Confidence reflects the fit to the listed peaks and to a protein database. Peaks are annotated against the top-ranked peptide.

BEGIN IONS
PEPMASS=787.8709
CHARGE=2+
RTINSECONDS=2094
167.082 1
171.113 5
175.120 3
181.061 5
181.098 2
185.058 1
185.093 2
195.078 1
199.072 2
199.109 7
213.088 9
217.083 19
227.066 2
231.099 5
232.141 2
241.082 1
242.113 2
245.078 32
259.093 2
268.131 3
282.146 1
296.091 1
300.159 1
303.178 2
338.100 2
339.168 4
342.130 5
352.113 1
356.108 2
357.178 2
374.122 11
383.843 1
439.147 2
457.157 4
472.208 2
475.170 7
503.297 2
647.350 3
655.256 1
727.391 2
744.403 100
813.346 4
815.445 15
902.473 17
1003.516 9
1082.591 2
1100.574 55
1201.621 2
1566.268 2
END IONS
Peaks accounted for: y1 +R = 175.120, y2 +G = 232.141, y3 +A = 303.178, y5 +SL = 503.297, y7 +GS = 647.350, y8 +P = 744.403, y9 +A = 815.445, y10 +S = 902.473, y11 +T = 1003.516, y12 +P = 1100.574, y13 +T = 1201.621, b2 +DE = 245.078, b3 +E = 374.122, b4 +T = 475.170, b2-18 = 227.066, b3-18 = 356.108, b4-18 = 457.157, b6-18 = 655.256, a2 = 217.083, internal TP-28 = 171.113, internal TP-18 = 181.098, internal TP = 199.109, internal ET-18 = 213.088, internal ET = 231.099, internal EE-18 = 241.082, internal PGS = 242.113, internal EE = 259.093, internal TPT-18 = 282.146, internal TPT = 300.159, internal PTSA = 357.178
Likeliest peptide: DEETPTSAPGSSLAGR (prob. 99%)
Elemental formula: C63H103N19O28; Error: +3.3 ppm; Explained intensity: 88%; Bond coverage: 12 of 15; Protein match: Guanine nucleotide-binding protein-like 1 (GNL1, P36915); Position in protein: 581-596; Neutral mass: 1573.727 Da; Residues whose order the peaks leave open: D1-E2, G10-S11, S12-L13

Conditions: Source organism: Homo sapiens. Fragmentation method: HCD.